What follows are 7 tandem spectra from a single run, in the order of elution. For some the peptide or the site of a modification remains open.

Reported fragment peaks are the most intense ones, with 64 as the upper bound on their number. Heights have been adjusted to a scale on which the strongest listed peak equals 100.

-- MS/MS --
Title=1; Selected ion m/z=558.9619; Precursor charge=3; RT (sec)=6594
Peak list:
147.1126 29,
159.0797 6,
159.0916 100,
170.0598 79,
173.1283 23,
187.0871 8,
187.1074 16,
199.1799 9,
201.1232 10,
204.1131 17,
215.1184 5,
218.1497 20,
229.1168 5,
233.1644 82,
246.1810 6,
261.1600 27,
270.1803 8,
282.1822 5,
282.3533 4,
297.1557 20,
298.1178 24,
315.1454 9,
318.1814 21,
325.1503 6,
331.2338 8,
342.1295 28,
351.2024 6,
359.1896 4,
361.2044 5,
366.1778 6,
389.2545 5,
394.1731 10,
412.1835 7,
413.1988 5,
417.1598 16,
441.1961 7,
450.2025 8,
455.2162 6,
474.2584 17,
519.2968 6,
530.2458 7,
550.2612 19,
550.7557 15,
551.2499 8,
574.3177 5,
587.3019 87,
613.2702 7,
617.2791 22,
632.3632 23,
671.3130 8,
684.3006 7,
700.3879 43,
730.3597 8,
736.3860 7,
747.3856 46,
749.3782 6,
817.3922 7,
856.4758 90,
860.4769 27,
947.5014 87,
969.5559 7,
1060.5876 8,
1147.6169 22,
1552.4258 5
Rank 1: WQGGVSLSLDK[+58.0055]DIAK (prob. 75%)
Marked peaks:
mz,ion
147.1126,y1
159.0916,imm W
201.1232,y2-NH3
215.1184,y4-NH3++
218.1497,y2
298.1178,b2-NH3
315.1454,b2
331.2338,y3
417.1598,internal-DK[+58.0055]D
474.2584,y8++
530.2458,internal-LDK[+58.0055]D
574.3177,y10++
632.3632,y5
730.3597,y6-NH3
736.3860,y14-NH3++
747.3856,y6
860.4769,y7
947.5014,y8
1060.5876,y9
1147.6169,y10

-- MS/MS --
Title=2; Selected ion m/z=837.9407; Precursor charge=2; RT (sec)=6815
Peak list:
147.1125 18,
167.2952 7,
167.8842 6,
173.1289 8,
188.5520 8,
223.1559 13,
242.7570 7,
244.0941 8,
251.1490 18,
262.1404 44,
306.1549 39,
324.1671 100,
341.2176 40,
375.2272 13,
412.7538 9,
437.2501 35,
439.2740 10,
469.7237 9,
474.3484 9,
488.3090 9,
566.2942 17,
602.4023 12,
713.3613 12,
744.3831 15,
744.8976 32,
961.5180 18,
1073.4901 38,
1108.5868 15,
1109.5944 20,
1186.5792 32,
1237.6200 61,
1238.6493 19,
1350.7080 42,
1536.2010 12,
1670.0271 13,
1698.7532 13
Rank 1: SVHLEFTGSDLLIDK as its M+1 isotope (prob. 99%)
Chemical formula: C75H120N18O25
Calculated mass: 1672.8672 Da
Protein: histidine kinase (cheA, Q6MQA1)
Stretches of unproven order: S1-V2, T7-D10
Marked peaks:
mz,ion
147.1125,y1
223.1559,internal-HL-CO
251.1490,internal-HL
262.1404,y2
306.1549,b3-H2O
324.1671,b3
375.2272,y3
437.2501,b4
488.3090,y4
566.2942,b5
713.3613,b6
744.3831,y13++
961.5180,y9
1073.4901,b10
1108.5868,y10
1109.5944,y10 isotope
1186.5792,b11
1237.6200,y11
1350.7080,y12

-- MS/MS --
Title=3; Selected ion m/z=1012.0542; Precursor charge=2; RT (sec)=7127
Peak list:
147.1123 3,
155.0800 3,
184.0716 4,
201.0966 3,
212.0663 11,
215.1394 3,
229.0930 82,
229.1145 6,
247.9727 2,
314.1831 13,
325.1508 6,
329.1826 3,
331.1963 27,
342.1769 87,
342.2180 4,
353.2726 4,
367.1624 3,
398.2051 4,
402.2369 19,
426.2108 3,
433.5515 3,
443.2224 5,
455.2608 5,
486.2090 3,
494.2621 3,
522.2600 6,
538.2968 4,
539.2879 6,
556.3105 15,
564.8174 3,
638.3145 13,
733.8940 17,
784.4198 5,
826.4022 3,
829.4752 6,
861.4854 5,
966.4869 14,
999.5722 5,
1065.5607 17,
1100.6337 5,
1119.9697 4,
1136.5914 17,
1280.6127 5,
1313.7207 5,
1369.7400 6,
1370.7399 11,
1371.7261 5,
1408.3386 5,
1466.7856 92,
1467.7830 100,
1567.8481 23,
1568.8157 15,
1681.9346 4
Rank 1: NNLLTPGPDTGISLQVAPSK as its M+1 isotope (prob. 90%)
Chemical formula: C88H148N24O30
Calculated mass: 2021.0793 Da
Stretches of unproven order: G7-D9, G11-I12, S13-V16, P18-S19
Marked peaks:
mz,ion
147.1123,y1
155.0800,internal-PG
201.0966,a2
212.0663,b2-NH3
215.1394,internal-LT
229.0930,b2
314.1831,a3
325.1508,b3-NH3
329.1826,internal-SLQ
331.1963,y3
342.1769,b3
367.1624,internal-PGPD
402.2369,y4
455.2608,b4
538.2968,b5-H2O
539.2879,b5-NH3
556.3105,b5
733.8940,y15++
784.4198,y16++
829.4752,y8
999.5722,y10
1100.6337,y11
1369.7400,y14
1370.7399,y14 isotope
1466.7856,y15
1467.7830,y15 isotope
1567.8481,y16

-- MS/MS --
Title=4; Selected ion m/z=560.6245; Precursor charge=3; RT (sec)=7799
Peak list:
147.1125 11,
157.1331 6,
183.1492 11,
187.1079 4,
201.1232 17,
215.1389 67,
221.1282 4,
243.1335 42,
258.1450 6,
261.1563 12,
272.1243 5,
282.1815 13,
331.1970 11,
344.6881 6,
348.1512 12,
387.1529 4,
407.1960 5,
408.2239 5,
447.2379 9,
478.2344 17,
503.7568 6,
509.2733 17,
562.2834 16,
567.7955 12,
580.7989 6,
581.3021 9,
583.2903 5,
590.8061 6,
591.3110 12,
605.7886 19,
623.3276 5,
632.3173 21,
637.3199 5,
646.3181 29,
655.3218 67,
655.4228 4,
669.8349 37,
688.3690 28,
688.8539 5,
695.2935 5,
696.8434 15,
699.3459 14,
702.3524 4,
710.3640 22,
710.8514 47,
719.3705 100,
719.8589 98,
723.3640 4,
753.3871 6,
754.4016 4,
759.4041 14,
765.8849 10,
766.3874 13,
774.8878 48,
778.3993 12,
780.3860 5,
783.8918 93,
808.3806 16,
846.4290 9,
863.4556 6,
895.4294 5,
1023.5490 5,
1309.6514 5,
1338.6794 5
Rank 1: IEVSVELIAPIAMEK with a calcium ion in place of two protons (+37.947 Da); the site is not settled (prob. 90%)
Protein: Elongation factor Tu (tuf, Q6MJ00)
Marked peaks:
mz,ion
147.1125,y1
187.1079,internal-VS
215.1389,a2
243.1335,b2
258.1450,y2-H2O
282.1815,internal-IAP
344.6881,y6++
407.1960,y3
478.2344,y4
591.3110,y5
669.8349,y12++
688.3690,y6
695.2935,b6
710.3640,y13-H2O++
710.8514,y13-NH3++
719.3705,y13++
759.4041,y7
774.8878,y14-H2O++
780.3860,a7
783.8918,y14++
808.3806,b7

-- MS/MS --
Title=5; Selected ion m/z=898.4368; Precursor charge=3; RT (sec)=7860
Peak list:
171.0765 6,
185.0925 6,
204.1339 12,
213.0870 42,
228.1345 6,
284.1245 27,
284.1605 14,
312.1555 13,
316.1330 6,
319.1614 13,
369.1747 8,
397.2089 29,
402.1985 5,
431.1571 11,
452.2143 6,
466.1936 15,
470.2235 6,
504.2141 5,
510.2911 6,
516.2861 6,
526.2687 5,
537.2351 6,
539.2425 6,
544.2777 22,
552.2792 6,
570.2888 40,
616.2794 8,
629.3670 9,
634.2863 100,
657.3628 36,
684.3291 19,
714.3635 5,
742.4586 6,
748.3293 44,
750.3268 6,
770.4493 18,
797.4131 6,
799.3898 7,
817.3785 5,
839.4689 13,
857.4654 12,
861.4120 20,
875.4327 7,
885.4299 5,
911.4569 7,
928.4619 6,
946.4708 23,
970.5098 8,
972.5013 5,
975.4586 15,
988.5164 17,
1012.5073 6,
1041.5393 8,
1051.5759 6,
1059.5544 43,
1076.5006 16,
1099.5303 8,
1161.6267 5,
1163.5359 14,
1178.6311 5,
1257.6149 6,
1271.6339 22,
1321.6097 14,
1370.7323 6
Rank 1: LPGELFISMAPDVGTSTNLNPAM[+15.9949]DGK as its M+2 isotope (prob. 98%)
Chemical formula: C116H187N29O40S2
Calculated mass: 2690.2932 Da
Stretches of unproven order: L1-E4, P11-D12, G14-T15, G25-K26
Marked peaks:
mz,ion
185.0925,internal-PD-CO
204.1339,y2
213.0870,internal-PD
228.1345,internal-NL
284.1245,internal-PGE
312.1555,internal-PDV
316.1330,internal-PAM[+15.9949]
319.1614,y3
369.1747,internal-PDVG
397.2089,b4
402.1985,y4-CH4SO
431.1571,internal-PAM[+15.9949]D
466.1936,y4
470.2235,internal-PDVGT
510.2911,b5
537.2351,y5
544.2777,internal-PGELF
570.2888,y6-CH4SO
616.2794,y6-H2O
629.3670,a6
634.2863,y6
657.3628,b6
684.3291,y7-CH4SO
748.3293,y7
770.4493,b7
797.4131,y8-CH4SO
839.4689,b8-H2O
857.4654,b8
861.4120,y8
911.4569,y9-CH4SO
970.5098,b9-H2O
975.4586,y9
988.5164,b9
1012.5073,y10-CH4SO
1041.5393,b10-H2O
1059.5544,b10
1076.5006,y10
1099.5303,y11-CH4SO
1163.5359,y11
1257.6149,y13-CH4SO
1271.6339,b12
1321.6097,y13

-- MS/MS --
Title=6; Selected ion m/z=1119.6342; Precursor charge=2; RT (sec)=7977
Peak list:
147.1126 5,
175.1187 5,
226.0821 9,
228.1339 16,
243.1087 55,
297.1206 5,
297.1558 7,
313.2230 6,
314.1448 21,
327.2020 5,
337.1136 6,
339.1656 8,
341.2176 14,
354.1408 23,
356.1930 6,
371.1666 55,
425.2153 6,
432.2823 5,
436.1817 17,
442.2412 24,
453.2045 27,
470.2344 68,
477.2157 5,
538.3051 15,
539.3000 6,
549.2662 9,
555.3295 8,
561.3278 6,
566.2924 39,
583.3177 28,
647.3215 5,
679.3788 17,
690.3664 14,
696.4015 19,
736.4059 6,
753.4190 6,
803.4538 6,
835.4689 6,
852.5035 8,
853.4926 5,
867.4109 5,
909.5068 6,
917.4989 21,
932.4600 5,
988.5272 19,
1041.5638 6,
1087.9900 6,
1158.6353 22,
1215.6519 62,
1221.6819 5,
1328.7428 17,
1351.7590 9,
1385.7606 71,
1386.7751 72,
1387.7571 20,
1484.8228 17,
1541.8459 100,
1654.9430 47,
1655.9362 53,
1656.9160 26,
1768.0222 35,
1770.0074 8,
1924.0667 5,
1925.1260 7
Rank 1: NQAGVIIGVGIGGLANIEETAIK as its M+1 isotope (prob. 99%)
Chemical formula: C98H169N27O32
Calculated mass: 2236.2427 Da
Protein: 3-oxoacyl-[acyl-carrier-protein] synthase 2 (B9G79_09055, A0A1Z3N8A4)
Stretches of unproven order: N1-Q2, G13-L14, T20-I22
Marked peaks:
mz,ion
147.1126,y1
226.0821,b2-NH3
228.1339,internal-NI
243.1087,b2
297.1206,b3-NH3
313.2230,y3-H2O
314.1448,b3
327.2020,internal-IGVG
341.2176,internal-AGVI
354.1408,b4-NH3
356.1930,internal-QAGV
371.1666,b4
432.2823,y4
442.2412,a5
453.2045,b5-NH3
470.2344,b5
561.3278,y5
566.2924,b6-NH3
583.3177,b6
679.3788,b7-NH3
690.3664,y6
696.4015,b7
736.4059,b8-NH3
753.4190,b8
803.4538,y7
835.4689,b9-NH3
852.5035,b9
909.5068,b10
917.4989,y8
988.5272,y9
1158.6353,y11
1215.6519,y12
1328.7428,y13
1385.7606,y14
1386.7751,y14 isotope
1484.8228,y15
1541.8459,y16
1654.9430,y17
1655.9362,y17 isotope
1768.0222,y18

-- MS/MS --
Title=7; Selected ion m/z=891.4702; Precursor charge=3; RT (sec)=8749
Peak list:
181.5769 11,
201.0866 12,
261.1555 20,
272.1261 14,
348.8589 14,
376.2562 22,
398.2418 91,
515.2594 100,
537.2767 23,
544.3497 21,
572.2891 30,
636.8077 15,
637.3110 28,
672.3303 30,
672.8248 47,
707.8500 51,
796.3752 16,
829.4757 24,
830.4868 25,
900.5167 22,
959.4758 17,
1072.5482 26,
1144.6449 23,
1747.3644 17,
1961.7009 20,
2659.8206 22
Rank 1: TPDPSANIYLAEAAILMAGLDGIINK as its M+1 isotope (prob. 90%)
Chemical formula: C119H195N29O38S
Calculated mass: 2670.3939 Da
Protein: Glutamine synthetase (B9G79_16980, A0A1Z3NCI2)
Stretches of unproven order: T1-I8, Y9-L10, A11-I15, L16-M17, G19-D21, G22-I24, N25-K26
Marked peaks:
mz,ion
261.1555,y2
272.1261,internal-AEA
398.2418,internal-GIIN
544.3497,y5
796.3752,b8
829.4757,y8
900.5167,y9
1072.5482,b10
1144.6449,y11

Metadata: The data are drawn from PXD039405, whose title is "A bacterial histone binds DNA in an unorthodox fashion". Sample details: organism: Bdellovibrio bacteriovorus; material: cells; extract: whole cell extract; method: Q Exactive, HCD, 120 min gradient. Proteolysis: trypsin. Frag. method: HCD.